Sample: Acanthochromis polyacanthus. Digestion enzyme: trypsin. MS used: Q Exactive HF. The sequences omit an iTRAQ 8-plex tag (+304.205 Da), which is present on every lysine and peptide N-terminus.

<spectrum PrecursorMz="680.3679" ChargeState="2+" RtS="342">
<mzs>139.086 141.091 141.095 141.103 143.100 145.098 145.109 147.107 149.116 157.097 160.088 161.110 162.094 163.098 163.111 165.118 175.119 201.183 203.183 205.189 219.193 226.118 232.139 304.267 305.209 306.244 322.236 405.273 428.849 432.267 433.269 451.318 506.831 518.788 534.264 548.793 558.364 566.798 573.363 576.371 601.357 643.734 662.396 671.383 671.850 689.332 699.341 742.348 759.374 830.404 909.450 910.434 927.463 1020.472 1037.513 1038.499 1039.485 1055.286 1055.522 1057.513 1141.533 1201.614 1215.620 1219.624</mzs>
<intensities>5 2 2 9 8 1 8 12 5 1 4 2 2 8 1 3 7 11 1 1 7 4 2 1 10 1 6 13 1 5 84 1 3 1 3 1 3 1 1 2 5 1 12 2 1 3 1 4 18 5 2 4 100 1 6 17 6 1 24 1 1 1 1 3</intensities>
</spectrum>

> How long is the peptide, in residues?
It has 10 residues.

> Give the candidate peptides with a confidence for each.
QPAPQSSQGR
Confidence in the match: 99%

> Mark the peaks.
175.12 = y_1; 232.14 = y_2; 534.26 = y_5; 759.37 = y_7; 830.40 = y_8; 927.46 = y_9; 433.27 = b_1; 601.36 = b_3; 742.35 = y_7-NH3; 909.45 = y_9-H2O; 910.43 = y_9-NH3; 405.27 = a_1; 573.36 = a_3; 671.85 = parent-NH3^2; 226.12 = internal PQ; 305.21 = intact tag